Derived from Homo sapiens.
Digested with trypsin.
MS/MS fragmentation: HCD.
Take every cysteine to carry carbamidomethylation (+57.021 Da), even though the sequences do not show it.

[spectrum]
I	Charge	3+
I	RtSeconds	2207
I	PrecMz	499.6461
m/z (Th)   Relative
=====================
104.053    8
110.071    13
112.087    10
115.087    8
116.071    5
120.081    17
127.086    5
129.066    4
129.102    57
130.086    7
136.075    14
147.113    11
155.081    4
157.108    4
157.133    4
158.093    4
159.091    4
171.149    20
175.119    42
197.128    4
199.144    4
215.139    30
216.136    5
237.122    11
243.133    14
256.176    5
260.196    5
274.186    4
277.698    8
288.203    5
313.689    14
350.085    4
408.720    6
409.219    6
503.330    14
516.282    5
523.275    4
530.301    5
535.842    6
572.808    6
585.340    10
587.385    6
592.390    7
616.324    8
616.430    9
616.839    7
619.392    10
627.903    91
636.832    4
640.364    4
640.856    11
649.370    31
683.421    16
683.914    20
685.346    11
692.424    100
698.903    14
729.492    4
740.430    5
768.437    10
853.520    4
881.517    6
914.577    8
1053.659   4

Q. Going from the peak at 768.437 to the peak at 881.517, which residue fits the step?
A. Observed 113.080, residue mass 113.084, matched to leucine or isoleucine (L/I).

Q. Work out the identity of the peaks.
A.
175.12 y1
288.20 y2
503.33 y4
729.49 y6
914.58 y8
535.84 y9²⁺
592.39 y10²⁺
627.90 y11²⁺
692.42 y12²⁺
243.13 b2
768.44 b7
881.52 b8
157.11 y1-H2O
158.09 y1-NH3
1053.66 y9-NH3
619.39 y11-NH3²⁺
683.42 y12-H2O²⁺
683.91 y12-NH3²⁺
215.14 a2
853.52 a8
216.14 int(SK)
112.09 Imm-R-NH3

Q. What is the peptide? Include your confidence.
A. IEAIRGQILSKLR
Confidence in the match: confident, 99%

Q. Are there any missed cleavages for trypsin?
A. Uncut after R5 and K11; total 2.

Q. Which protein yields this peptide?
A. Transforming growth factor beta-1 proprotein (TGFB1, P01137), residues 46 to 58.

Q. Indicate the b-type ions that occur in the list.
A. b2, b7 and b8.

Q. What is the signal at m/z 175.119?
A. Assignment for m/z 175.119: y1, i.e. the last residue (R), charge 1+.